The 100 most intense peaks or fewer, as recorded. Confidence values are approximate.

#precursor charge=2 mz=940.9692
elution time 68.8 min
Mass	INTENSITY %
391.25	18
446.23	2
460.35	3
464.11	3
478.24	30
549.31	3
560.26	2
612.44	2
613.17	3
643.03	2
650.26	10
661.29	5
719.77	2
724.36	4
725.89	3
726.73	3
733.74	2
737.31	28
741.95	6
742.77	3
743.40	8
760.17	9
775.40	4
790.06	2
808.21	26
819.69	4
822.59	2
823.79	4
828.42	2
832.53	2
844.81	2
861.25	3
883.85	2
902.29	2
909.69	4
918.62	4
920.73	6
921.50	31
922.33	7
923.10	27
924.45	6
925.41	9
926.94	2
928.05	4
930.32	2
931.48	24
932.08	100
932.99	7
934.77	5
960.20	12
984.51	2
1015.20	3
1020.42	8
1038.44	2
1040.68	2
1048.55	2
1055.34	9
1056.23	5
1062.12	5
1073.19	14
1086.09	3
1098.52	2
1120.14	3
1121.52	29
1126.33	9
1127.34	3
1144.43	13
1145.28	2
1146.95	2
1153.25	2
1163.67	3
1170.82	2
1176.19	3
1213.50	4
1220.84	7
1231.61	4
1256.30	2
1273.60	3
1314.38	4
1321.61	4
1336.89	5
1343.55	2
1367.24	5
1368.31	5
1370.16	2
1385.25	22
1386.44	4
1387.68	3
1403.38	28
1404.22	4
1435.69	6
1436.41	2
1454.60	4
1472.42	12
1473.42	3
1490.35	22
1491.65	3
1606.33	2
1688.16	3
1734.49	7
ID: DTNDNTVTVIASTASPFK
Match confidence: almost certain
Modifications: none; Formula: C80H129N21O31; Monoisotopic mass: 1879.9163 Da; Mass error: +4.0 ppm; Matched intensity: 59%; Backbone bonds with an ion: 11 of 17; Order not fixed by the main ion series: D1-D4, T6-V7, P16-K18
Identified fragments:
391.25  y3+
478.24  y4+
549.31  y5+
650.26  y6+
737.31  y7+
808.21  y8+
921.50  y9+
1020.42  y10+
1121.52  y11+
1321.61  y13+
1435.69  y14+
446.23  b4+
560.26  b5+
760.17  b7+
861.25  b8+
960.20  b9+
1073.19  b10+
1144.43  b11+
1231.61  b12+
1403.38  b14+
1490.35  b15+
643.03  b6-H2O+
1055.34  b10-H2O+
1126.33  b11-H2O+
1213.50  b12-H2O+
1472.42  b15-H2O+
932.08  p-H2O++
922.33  y9+ iso1
1145.28  b11+ iso1
1404.22  b14+ iso1

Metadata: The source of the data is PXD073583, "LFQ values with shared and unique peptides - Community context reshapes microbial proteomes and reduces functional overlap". The sample: medium: YCFA medium. Digestion of the proteins employed trypsin. Tandem mass spectra were obtained by CID. Fragment m/z values are accurate only to about 0.5.